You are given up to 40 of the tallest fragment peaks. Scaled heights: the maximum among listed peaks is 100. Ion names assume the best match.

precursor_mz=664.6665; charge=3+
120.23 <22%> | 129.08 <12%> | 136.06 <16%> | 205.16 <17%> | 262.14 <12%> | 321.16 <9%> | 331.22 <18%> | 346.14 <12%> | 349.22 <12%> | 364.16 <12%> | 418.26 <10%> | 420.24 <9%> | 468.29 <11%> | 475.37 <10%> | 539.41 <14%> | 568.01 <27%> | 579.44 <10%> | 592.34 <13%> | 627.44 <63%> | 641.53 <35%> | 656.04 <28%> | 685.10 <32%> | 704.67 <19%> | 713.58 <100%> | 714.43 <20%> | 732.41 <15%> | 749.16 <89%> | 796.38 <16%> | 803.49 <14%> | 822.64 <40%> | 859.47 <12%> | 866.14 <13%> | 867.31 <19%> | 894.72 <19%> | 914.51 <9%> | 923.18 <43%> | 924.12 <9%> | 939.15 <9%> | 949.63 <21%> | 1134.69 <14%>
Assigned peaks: immonium F at 120.23, y1-H2O at 129.08, b2 at 205.16, b3 at 262.14, a4 at 321.16, b4-H2O at 331.22, b4 at 349.22, y8 2+ at 418.26, a5 at 468.29, y10 2+ at 475.37, y12 2+ or a6 at 539.41, y13 2+ at 568.01, b14 2+ at 579.44, y6 at 627.44, y14 2+ at 641.53, y15 2+ at 685.10, y16-H2O 2+ at 704.67, y16 2+ at 713.58, y17 2+ at 749.16, y18 2+ at 822.64, y19 2+ at 866.14, y20 2+ at 894.72, y21 2+ at 923.18, y10 at 949.63, y13 at 1134.69
Possible peptides:
1. FGGSFAGSFGGAGGHAPGVARK (99%)
Mods: none
Chemical formula: C89H130N28O25
Calculated mass: 1990.9762 Da
Precursor mass error: +0.7 ppm
Source protein: Heterogeneous nuclear ribonucleoprotein M (HNRNPM, P52272)
Neutral mass: 1990.978 Da
Peptide ends: one end was not made by the enzyme
Order not shown by the fragments: G10-A12, H15-A16, P17-K22

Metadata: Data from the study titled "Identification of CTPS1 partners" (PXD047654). Sample organism: Homo sapiens. The protease used was trypsin. Instrument: Orbitrap Fusion, HCD. Expect fragment mass errors of up to 0.5 m/z.